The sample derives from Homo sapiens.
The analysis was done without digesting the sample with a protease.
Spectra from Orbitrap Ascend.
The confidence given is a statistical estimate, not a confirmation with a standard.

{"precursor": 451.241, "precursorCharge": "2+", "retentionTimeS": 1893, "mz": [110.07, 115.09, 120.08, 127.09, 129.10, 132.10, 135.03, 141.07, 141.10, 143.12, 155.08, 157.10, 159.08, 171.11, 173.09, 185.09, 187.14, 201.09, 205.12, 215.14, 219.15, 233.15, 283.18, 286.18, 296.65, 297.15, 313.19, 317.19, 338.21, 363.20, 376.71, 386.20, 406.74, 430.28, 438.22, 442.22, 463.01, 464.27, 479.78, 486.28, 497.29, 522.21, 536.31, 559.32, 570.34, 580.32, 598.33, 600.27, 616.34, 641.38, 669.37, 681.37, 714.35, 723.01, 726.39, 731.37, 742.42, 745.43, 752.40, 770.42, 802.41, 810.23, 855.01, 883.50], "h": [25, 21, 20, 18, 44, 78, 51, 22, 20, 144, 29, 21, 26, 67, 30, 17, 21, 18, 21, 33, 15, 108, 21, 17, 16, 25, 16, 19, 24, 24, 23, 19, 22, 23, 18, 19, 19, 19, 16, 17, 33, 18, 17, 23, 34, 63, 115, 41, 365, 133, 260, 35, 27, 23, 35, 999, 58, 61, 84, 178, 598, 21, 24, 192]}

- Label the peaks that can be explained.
  132.10 = y1; 430.28 = y4; 559.32 = y5; 616.34 = y6; 731.37 = y7; 802.41 = y8; 171.11 = b2; 598.33 = y6-18; 714.35 = y7-17; 143.12 = a2

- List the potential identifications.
  VADGERAAL
Probability: 99%